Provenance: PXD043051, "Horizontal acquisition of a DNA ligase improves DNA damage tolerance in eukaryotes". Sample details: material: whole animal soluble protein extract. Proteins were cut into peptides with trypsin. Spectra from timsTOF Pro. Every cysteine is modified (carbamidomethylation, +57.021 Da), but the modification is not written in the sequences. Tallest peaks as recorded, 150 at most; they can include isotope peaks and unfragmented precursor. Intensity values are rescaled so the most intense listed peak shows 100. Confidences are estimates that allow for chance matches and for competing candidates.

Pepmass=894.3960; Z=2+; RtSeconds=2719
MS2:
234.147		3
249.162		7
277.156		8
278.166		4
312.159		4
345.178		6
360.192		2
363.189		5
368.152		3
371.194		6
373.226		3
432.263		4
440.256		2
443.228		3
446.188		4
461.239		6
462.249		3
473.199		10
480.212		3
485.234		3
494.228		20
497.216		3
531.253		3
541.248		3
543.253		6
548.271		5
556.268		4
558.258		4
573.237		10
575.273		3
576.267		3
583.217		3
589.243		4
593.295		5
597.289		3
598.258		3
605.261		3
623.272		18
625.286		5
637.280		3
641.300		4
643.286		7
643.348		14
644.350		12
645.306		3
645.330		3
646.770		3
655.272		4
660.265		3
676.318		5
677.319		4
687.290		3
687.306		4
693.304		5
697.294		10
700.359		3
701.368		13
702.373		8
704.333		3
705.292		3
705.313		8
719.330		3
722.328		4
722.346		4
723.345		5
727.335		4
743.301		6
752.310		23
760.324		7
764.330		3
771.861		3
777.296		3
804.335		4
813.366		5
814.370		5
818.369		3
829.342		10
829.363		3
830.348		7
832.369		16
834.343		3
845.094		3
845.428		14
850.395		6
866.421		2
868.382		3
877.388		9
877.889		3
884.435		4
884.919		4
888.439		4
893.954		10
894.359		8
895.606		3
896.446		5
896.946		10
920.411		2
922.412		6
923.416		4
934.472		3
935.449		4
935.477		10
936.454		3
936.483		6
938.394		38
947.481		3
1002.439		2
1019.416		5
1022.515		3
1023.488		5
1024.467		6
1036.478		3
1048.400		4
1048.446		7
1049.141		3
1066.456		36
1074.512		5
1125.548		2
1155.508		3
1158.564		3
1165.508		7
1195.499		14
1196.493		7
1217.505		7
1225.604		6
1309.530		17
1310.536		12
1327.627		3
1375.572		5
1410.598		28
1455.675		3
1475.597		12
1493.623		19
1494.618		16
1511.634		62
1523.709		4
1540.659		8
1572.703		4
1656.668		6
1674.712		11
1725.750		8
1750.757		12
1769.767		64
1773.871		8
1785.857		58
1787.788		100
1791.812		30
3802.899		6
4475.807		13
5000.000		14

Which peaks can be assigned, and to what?
1787.788 (p+); 1511.634 (y12+); 938.394 (y7+); 1066.456 (y8+); 1410.598 (y11+); 752.310 (y6+); 494.228 (y4+); 1493.623 (y12-H2O+); 623.272 (y5+); 1309.530 (y10+); 1494.618 (y12-H2O+ iso1); 1195.499 (y9+); 1310.536 (y10+ iso1); 1674.712 (y13+); 697.294 (y11-NH3++); 829.342 (y13-NH3++); 473.199 (int TNEQ); 277.156 (b2+); 705.313 (b6-NH3+); 1048.446 (y8-H2O+); 249.162 (a2+); 1196.493 (y9+ iso1); 1165.508 (b9+); 850.395 (b7+); 345.178 (y3-H2O+); 1656.668 (y13-H2O+); 461.239 (b4-H2O+); 363.189 (y3+); 593.295 (b5+); 722.328 (b6+); 446.188 (int TTNE); 655.272 (y10++); 589.243 (y9-H2O++); 576.267 (b5-NH3+); 575.273 (b5-H2O+); 598.258 (y9++); 234.147 (y2+); 605.261 (y5-H2O+); 646.770 (y10-NH3++); 704.333 (b6-H2O+); 480.212 (int YTTN); 1036.478 (b8+); 360.192 (b3-H2O+)

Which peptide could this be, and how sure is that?
LYTTNEQWEEMESK
ID confidence: 99%

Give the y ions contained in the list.
y2, y3, y4, y5, y6, y7, y8, y9, y10, y11, y12 and y13.